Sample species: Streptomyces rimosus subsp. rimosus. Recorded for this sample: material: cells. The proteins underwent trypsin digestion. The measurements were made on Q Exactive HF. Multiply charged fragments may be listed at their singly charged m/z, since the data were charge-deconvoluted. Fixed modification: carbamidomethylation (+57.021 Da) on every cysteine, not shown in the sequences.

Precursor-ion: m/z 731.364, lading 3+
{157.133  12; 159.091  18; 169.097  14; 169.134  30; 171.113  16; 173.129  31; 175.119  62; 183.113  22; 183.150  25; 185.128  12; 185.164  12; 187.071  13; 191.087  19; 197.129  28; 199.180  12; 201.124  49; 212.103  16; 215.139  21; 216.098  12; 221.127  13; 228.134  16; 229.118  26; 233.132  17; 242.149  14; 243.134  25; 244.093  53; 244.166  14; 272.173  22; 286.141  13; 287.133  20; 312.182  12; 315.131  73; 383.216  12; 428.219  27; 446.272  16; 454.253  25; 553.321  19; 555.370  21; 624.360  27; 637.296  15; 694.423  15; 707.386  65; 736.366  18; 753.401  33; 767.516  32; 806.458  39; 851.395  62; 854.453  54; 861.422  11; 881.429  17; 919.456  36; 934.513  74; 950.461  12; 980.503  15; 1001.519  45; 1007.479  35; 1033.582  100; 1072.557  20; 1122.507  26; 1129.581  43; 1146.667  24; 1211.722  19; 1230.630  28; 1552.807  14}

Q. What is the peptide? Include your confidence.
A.
1) LSAGATAQDFTGAFTEAVAAHR: secure, 98%

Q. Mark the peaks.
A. 173.13 is a2, 175.12 is y1, 183.11 is b2-H2O, 201.12 is b2, 216.10 is int. SAG, 242.15 is int. AVA, 244.17 is a3, 312.18 is y2, 315.13 is int. AQD, 383.22 is y3, 454.25 is y4, 553.32 is y5, 624.36 is y6, 736.37 is y7-NH3, 753.40 is y7, 854.45 is y8, 1001.52 is y9, 1072.56 is y10, 1129.58 is y11, 1230.63 is y12

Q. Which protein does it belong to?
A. Catalase (katE, A0ABY3ZCM1), residues 669 to 690.

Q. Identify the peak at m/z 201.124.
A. Ion b2 is the peak at m/z 201.124: the first 2 residues (LS), charge 1+.

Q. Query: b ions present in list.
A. b2.

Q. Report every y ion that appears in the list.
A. y1, y2, y3, y4, y5, y6, y7, y8, y9, y10, y11 and y12.